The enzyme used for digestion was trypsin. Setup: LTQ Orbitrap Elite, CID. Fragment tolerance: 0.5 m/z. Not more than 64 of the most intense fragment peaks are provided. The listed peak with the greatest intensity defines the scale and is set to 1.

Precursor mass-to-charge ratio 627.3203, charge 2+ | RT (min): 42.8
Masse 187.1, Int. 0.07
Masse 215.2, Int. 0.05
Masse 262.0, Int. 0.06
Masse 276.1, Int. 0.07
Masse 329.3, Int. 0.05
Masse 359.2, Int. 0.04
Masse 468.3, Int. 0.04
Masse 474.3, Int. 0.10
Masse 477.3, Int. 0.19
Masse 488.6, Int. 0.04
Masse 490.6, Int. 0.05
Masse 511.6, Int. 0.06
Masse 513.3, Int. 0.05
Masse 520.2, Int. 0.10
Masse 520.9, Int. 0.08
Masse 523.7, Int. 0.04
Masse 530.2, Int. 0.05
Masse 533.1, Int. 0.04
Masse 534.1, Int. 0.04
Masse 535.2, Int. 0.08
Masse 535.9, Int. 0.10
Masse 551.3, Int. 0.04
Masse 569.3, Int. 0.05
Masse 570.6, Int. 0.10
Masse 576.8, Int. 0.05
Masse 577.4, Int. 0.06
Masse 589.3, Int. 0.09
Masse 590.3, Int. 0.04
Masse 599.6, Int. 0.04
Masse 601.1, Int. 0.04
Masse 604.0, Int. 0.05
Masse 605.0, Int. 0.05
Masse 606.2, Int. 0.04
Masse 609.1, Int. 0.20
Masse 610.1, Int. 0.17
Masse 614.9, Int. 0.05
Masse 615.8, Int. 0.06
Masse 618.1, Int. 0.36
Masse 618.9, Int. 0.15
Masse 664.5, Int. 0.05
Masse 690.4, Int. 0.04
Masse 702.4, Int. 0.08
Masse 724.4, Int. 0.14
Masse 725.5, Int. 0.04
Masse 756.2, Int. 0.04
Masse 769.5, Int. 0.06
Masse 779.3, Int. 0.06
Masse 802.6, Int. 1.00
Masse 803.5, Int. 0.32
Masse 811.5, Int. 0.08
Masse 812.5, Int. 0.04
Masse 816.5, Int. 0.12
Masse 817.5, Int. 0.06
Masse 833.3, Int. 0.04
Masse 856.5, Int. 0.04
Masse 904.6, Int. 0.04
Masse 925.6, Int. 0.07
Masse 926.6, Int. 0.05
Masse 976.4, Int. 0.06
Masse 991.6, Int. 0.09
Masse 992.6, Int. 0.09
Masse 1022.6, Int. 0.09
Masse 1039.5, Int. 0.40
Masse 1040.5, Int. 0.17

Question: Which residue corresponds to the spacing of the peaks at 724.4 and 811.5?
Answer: Subtraction gives 87.1, which matches the residue mass of serine (S) (87.0).

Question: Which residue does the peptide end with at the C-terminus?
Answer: Lysine, symbol K.

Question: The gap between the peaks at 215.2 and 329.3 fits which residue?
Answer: The residue mass of asparagine (N) is 114.0, which matches the gap of 114.1.

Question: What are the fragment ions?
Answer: 577.4: y5 | 724.4: y6 | 811.5: y7 | 925.6: y8 | 1039.5: y9 | 520.2: y9++ | 215.2: b2 | 329.3: b3 | 530.2: b5 | 359.2: y3-H2O | 1022.6: y9-NH3 | 513.3: b5-NH3 | 187.1: a2 | 618.1: precursor-H2O++ | 725.5: y6 13C | 812.5: y7 13C | 926.6: y8 13C | 1040.5: y9 13C

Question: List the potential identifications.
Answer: TINNSFSIETK - firm, 99%

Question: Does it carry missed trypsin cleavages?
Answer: None present.